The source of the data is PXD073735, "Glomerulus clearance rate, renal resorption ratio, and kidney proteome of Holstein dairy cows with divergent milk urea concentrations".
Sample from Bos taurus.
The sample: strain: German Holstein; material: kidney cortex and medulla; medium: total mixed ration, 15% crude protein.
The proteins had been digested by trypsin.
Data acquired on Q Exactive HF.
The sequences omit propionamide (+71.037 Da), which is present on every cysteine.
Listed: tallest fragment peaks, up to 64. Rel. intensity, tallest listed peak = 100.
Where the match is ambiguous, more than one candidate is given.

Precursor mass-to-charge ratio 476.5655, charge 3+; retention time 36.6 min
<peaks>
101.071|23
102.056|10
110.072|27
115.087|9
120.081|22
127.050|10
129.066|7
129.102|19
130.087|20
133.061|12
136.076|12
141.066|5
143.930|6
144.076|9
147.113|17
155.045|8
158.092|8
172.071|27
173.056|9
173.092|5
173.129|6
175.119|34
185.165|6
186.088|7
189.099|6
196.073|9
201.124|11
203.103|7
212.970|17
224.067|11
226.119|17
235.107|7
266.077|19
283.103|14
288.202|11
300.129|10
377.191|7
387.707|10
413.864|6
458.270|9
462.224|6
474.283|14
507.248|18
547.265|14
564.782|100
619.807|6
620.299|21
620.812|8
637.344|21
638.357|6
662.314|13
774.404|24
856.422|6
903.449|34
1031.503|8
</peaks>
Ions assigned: 175.119 (y1) | 288.202 (y2) | 474.283 (y3) | 637.344 (y4) | 774.404 (y5) | 387.707 (y5++) | 903.449 (y6) | 1031.503 (y7) | 564.782 (y8++) | 172.071 (b2) | 300.129 (b3) | 158.092 (y1-NH3) | 507.248 (y7-H2O++) | 619.807 (y9-H2O++) | 620.299 (y9-NH3++) | 155.045 (b2-NH3) | 283.103 (b3-NH3) | 144.076 (a2) | 186.088 (int. GQ) | 226.119 (int. QP) | 101.071 (imm. Q) | 102.056 (imm. E) | 110.072 (imm. H) | 136.076 (imm. Y)
Proposed peptides:
  NGQPQEHYWLR - 99%
Molecular formula: C64H90N20O18; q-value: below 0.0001; From protein: Aminopeptidase N (ANPEP, P79098); Precursor neutral mass: 1426.675 Da; Residues whose order the peaks leave open: N1-G2